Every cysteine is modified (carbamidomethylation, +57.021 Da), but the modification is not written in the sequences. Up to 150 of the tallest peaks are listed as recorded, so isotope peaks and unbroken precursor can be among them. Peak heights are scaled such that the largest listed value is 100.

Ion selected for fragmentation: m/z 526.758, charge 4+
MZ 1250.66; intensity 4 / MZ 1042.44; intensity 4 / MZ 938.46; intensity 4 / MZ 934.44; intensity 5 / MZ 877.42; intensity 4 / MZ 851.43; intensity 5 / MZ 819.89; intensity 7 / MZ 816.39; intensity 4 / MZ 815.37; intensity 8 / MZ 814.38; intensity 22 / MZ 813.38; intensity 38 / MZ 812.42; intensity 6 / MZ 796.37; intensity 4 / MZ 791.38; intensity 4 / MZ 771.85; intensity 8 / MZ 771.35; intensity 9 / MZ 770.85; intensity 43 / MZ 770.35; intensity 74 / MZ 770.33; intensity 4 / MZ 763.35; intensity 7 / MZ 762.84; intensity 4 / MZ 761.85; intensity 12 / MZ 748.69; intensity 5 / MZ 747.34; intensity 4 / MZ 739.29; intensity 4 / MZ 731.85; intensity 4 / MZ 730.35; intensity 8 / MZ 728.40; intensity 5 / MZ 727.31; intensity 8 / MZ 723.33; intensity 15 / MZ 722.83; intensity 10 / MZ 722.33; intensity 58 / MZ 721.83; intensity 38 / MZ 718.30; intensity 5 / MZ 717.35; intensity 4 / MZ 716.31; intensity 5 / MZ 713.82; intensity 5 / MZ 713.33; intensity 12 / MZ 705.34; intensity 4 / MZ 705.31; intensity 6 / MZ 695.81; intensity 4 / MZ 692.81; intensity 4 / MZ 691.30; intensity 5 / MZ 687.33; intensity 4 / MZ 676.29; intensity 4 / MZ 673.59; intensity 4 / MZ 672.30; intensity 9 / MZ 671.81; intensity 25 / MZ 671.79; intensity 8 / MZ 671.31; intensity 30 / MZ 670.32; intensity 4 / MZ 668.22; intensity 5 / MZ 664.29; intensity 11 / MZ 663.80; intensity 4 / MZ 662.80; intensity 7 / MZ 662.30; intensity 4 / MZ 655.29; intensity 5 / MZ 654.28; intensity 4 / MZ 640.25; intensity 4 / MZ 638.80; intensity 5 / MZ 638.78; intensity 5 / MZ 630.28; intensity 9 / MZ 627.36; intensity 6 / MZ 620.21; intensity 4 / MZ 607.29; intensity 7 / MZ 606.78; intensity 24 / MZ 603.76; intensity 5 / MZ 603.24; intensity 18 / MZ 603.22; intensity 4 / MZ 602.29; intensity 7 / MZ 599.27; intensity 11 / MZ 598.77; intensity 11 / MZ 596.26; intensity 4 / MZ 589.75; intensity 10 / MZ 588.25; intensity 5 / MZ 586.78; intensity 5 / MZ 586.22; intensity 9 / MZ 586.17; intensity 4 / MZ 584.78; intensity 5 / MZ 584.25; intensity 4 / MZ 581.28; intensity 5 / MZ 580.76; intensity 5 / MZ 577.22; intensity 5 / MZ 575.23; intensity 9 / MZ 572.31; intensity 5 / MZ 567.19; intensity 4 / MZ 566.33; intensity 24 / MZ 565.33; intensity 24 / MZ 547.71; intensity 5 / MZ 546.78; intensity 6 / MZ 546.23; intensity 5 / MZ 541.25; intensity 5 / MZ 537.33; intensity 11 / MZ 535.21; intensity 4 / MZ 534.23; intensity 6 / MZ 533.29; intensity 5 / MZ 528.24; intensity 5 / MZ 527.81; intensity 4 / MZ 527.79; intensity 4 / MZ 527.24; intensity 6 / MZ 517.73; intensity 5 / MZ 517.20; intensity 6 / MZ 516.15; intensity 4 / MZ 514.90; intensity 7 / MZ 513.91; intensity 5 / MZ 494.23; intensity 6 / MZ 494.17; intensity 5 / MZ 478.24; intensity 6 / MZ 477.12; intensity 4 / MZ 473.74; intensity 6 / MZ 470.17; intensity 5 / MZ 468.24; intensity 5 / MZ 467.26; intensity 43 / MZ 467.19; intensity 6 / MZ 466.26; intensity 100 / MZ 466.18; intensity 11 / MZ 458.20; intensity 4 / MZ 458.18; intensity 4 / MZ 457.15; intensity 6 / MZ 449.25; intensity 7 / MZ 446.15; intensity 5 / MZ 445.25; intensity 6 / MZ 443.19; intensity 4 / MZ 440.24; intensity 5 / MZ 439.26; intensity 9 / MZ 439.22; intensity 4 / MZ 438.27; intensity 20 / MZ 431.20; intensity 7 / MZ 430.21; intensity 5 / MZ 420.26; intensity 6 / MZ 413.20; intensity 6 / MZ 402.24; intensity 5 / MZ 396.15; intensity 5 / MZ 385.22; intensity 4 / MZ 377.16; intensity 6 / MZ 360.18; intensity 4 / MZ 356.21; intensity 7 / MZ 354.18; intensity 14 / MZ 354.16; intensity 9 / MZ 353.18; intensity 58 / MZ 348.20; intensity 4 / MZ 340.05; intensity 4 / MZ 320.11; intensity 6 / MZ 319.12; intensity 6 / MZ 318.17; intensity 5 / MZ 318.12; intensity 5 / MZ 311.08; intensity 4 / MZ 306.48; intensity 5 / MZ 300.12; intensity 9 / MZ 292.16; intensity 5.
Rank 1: QLE[Dehydrated]LVPTENERPIHMCR - 80%
Marked peaks:
y2-NH3: 318.12
int(PIH): 348.20
b3: 353.18
b3+i: 354.18
a4: 438.27
y3: 466.18
b4: 466.26
y3+i: 467.19
b4+i: 467.26
y12³⁺: 513.91
a5: 537.33
y8-NH3²⁺: 541.25
b5: 565.33
y4-NH3: 586.22
y4: 603.24
y9²⁺: 606.78
y10-H2O²⁺: 662.30
y10-NH3²⁺: 662.80
y10²⁺: 671.31
y10²⁺+i: 671.81
y10²⁺+2i: 672.30
y11²⁺: 721.83
y11²⁺+i: 722.33
y11²⁺+2i: 722.83
y11²⁺+3i: 723.33
y12-NH3²⁺: 761.85
y12²⁺: 770.35
y12²⁺+i: 770.85
y6: 813.38
y6+i: 814.38
y13²⁺: 819.89

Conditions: Recorded for this sample: organism: Macaca fascicularis; material: sperm. The proteins were cleaved with trypsin. Spectra from timsTOF Pro.